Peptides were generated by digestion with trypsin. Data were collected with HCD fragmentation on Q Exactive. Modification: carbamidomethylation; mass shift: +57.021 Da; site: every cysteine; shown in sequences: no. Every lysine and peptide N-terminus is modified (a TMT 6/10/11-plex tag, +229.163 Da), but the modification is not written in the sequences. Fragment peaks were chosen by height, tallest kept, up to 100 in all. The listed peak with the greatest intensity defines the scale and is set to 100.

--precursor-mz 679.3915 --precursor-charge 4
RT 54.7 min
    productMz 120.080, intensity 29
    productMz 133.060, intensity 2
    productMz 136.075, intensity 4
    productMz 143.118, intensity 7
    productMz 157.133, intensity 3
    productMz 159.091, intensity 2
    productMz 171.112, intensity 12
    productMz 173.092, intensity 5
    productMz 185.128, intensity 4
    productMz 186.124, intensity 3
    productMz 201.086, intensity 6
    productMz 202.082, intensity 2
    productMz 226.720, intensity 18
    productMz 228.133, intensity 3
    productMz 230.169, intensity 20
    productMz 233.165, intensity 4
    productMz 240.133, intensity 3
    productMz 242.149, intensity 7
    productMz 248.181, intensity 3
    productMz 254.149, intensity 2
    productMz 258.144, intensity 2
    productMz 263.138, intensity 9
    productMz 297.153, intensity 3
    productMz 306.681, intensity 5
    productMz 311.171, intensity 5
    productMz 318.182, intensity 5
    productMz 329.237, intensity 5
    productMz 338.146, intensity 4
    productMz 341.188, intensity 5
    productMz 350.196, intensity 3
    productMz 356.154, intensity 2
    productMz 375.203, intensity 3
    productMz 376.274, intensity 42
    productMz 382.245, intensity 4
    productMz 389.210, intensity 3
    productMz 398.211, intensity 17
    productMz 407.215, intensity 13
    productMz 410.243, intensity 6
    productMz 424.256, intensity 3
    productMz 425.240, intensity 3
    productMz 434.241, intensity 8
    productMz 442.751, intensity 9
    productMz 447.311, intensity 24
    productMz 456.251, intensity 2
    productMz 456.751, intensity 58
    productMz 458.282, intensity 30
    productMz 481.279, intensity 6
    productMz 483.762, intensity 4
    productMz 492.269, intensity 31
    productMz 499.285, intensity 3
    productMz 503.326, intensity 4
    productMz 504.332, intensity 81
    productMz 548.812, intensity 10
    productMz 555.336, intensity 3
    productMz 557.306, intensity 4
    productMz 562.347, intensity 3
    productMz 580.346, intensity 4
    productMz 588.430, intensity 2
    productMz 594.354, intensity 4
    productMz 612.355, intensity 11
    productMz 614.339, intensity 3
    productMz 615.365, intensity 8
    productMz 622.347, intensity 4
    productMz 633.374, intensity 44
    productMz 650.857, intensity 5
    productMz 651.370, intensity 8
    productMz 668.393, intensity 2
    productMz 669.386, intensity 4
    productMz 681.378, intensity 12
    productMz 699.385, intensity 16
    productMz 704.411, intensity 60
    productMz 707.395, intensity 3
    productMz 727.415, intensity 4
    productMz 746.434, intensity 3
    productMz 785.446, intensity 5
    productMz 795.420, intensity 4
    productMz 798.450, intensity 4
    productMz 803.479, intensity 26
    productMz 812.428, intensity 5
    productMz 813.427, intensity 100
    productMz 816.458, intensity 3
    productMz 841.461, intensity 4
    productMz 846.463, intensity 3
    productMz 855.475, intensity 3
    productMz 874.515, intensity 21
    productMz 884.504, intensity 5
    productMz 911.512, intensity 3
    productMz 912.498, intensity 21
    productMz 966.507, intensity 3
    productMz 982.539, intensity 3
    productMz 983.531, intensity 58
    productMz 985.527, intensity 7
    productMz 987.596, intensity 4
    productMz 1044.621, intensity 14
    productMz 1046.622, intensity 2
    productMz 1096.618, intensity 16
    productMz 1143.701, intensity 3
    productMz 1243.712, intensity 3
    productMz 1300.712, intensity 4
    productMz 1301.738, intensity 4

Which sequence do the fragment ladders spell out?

Precursor: m/z 679.3915; charge: 4+; neutral mass: 2713.537 Da.

y series (read from the C-terminus; start 19.018, water plus a proton):
y1 376.274: +357.256 = K(+229.16)
y2 447.311: +71.037 = A
y3 504.332: +57.021 = G
y4 633.374: +129.042 = E
y5 704.411: +71.037 = A
y6 803.479: +99.068 = V
y7 874.515: +71.036 = A
y8 987.596: +113.081 = L/I
y9 1044.621: +57.025 = G
y10 1143.701: +99.080 = V
From the last y ion up to MH+: 1570.84 = a gap, not read here

For the b series, read from the N-terminus and start from a proton (1.007):
b1 329.237: +328.230 = V with the terminal +229.16
b2 458.282: +129.045 = E
b3 555.336: +97.054 = P
b4 612.355: +57.019 = G
b5 699.385: +87.030 = S
b6 813.427: +114.042 = N
b7 912.498: +99.071 = V
b8 983.531: +71.033 = A
b9 1096.618: +113.087 = L/I
b11 1300.712: +204.094 = maybe F + G; order not shown

Joining the ladders at b 1300.712 and y 1143.701: 271.14 = maybe D + R; order not shown

Together the steps give VEPGSNVAL[204.094][271.14]VGLAVAEGAK, with each open stretch written as its mass. Mass does not tell L from I, so L stands for either.

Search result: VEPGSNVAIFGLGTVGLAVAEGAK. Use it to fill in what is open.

204.094 Da is FG, whose residues add up to 204.090.
271.14 Da is LGT, whose residues add up to 271.153.
The peptide's calculated mass is 2713.542 Da.

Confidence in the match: 99%
Marked peaks:
Imm-F 120.080
internal-VA-CO 143.118
internal-AI-CO 157.133
internal-VA 171.112
internal-AE-CO 173.092
internal-AI 185.128
internal-AE 201.086
internal-SN 202.082
internal-GLG 228.133
whole tag 230.169
internal-GTV-H2O 240.133
internal-GLA 242.149
internal-GTV 258.144
internal-IFG 318.182
b1 329.237
internal-PGSN 356.154
internal-FGLG 375.203
y1 376.274
y2 447.311
b2 458.282
y3 504.332
b3 555.336
b4 612.355
y4-H2O 615.365
y4 633.374
b5-H2O 681.378
b5 699.385
y5 704.411
b6-H2O 795.420
y6 803.479
b6 813.427
y7 874.515
a7 884.504
b7 912.498
b8-NH3 966.507
b8 983.531
y8 987.596
y9 1044.621
b9 1096.618
y10 1143.701
b11 1300.712